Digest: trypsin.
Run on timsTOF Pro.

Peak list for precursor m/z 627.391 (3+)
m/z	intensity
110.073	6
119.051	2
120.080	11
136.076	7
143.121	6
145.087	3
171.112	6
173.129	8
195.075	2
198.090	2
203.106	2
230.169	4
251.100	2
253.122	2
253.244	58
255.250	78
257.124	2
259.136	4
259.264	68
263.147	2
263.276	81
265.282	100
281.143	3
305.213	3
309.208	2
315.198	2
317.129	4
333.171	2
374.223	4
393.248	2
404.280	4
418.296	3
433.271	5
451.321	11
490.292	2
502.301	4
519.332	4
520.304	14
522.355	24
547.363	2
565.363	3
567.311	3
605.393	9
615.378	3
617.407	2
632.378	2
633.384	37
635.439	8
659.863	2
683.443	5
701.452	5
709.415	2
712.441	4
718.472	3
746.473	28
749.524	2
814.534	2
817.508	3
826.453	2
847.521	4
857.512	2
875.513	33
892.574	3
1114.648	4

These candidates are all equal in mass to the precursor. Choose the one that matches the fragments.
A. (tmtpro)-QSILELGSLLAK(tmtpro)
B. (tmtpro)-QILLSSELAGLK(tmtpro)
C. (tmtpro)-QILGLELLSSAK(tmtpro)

(A)
b and y ion matches: 9 for A, 2 for B and 3 for C.

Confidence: 99%
Assignments: 633.38: b3 | 875.51: b5 | 746.47: b4 | 522.36: y2 | 520.30: b2 | 451.32: y1 | 605.39: a3 | 635.44: y3 | 433.27: b1 | 1114.65: b8-18 | 847.52: a5 | 615.38: b3-18 | 305.21: tag ion | 718.47: a4 | 892.57: y6